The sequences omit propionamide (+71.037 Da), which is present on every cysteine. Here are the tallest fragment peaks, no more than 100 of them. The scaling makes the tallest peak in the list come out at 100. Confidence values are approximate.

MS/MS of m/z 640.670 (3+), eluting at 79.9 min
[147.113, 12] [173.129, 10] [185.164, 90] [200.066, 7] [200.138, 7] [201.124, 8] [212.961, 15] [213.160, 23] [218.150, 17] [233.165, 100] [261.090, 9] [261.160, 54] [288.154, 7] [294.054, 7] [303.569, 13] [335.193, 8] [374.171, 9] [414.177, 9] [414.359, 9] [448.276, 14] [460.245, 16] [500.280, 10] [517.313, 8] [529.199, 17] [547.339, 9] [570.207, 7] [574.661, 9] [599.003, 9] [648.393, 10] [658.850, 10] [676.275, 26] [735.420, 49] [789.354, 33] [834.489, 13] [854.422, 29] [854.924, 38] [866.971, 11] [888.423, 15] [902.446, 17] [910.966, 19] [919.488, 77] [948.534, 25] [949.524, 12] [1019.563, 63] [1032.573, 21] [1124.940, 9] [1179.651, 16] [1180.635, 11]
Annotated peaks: 147.113 is y1, 185.164 is a2, 200.138 is y2-H2O, 201.124 is y2-NH3, 213.160 is b2, 218.150 is y2, 374.171 is internal LP[Oxidation]M[Oxidation], 414.177 is internal FEH, 460.245 is y8²⁺, 529.199 is internal DFEH, 658.850 is y11²⁺, 854.422 is y14²⁺, 854.924 is y14²⁺ M+1, 888.423 is b7, 902.446 is y15-NH3²⁺, 910.966 is y15²⁺, 919.488 is y8, 1032.573 is y9, 1179.651 is y10
What it could be: {"VLDFEHFLP[Oxidation]M[Oxidation]LQTVAK": "medium"}

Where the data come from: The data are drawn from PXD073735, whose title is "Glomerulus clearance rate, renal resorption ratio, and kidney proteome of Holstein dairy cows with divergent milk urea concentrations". The sample under study is from Bos taurus. Sample details: strain: German Holstein; material: kidney cortex and medulla; medium: total mixed ration, 15% crude protein. Proteolytic enzyme: trypsin. Data acquired on Q Exactive HF.